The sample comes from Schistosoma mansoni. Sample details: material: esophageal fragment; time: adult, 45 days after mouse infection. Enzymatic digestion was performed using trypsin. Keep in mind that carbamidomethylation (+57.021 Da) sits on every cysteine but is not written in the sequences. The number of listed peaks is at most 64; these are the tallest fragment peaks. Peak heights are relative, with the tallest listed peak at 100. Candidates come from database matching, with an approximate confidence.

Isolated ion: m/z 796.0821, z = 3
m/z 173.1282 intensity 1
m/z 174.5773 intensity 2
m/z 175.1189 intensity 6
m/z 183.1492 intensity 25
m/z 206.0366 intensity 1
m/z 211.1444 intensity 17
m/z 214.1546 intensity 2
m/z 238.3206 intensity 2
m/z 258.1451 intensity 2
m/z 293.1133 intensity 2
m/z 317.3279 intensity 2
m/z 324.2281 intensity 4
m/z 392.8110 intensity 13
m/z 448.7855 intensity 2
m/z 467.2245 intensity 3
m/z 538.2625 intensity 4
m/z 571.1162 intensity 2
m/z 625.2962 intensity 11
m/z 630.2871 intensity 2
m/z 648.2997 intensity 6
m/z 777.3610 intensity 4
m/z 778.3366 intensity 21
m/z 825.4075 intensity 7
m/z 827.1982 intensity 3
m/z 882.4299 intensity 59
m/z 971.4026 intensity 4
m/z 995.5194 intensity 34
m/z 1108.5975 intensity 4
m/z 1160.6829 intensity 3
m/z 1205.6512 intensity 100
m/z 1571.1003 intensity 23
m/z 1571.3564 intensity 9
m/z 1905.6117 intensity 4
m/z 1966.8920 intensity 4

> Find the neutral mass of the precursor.
A neutral mass of 2385.224 Da follows from (m/z − 1.00728) × 3.

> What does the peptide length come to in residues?
21 residues long.

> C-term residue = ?
R, arginine.

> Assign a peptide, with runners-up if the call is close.
QLYENFLSSVPLLGSLSAYER
Estimated confidence: firm, 99%

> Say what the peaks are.
y11 at 1205.6512, y8 at 882.4299, y9 at 995.5194, internal PL-CO at 183.1492, b6-NH3 at 778.3366, internal PL at 211.1444, y5 at 625.2962, y7 at 825.4075, y1 at 175.1189, b5 at 648.2997, y4 at 538.2625, b6-H2O at 777.3610, y10 at 1108.5975, internal PLL at 324.2281, y3 at 467.2245, b5-H2O at 630.2871, a2 at 214.1546, internal YE at 293.1133, internal LGS at 258.1451

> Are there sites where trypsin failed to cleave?
Zero missed sites.

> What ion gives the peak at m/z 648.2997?
The ion at m/z 648.2997 is b5, corresponding to the first 5 residues (QLYEN), charge 1+.